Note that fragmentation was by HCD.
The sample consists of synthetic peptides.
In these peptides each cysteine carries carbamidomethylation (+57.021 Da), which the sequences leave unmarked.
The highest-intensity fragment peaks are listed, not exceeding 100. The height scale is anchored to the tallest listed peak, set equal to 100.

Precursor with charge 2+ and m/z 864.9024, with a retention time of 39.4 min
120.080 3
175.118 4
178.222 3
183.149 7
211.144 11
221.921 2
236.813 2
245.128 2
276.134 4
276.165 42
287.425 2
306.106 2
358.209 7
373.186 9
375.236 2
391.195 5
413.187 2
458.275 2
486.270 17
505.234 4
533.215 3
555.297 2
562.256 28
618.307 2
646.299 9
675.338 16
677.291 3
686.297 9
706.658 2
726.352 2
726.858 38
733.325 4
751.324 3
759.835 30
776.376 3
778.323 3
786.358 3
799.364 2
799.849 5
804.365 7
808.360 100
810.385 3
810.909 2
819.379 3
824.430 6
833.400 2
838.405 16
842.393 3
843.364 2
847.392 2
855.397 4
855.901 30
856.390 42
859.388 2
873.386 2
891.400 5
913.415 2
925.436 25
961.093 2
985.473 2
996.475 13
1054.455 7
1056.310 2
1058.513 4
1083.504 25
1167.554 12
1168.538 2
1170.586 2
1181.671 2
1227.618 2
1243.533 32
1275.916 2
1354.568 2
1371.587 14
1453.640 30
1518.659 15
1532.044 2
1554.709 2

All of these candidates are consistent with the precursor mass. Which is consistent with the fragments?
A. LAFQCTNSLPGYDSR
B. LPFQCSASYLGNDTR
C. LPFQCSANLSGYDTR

B, peptide LPFQCSASYLGNDTR. Matched ions (b and y): 3 for A, 26 for B and 20 for C.

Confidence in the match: 99%
Peak annotations:
y(14)^2+	808.360
precursor-NH3^2+	856.390
y(2)	276.165
y(11)	1243.533
b(13)	1453.640
precursor-H2O^2+	855.901
y(13)^2+	759.835
y(5)	562.256
y(10)	1083.504
y(8)	925.436
b(4)	486.270
y(7)	838.405
y(6)	675.338
y(13)	1518.659
y(12)	1371.587
y(9)	996.475
b(10)	1167.554
b(2)	211.144
y(3)-H2O	373.186
y(12)^2+	686.297
b(5)	646.299
b(7)	804.365
b(3)	358.209
a(2)	183.149
b(9)	1054.455
b(8)	891.400
y(14)-NH3^2+	799.849
y(3)	391.195
b(6)	733.325
y(4)	505.234
y(1)	175.118
int(FQ)	276.134
imm. F	120.080
y(13)-NH3^2+	751.324
y(12)-H2O^2+	677.291
b(7)-H2O	786.358
int(PFQC)	533.215
a(7)	776.376
y(12)-NH3	1354.568
b(8)-H2O	873.386
a(4)	458.275
a(5)	618.307
int(PF)	245.128
y(14)-H2O^2+	799.364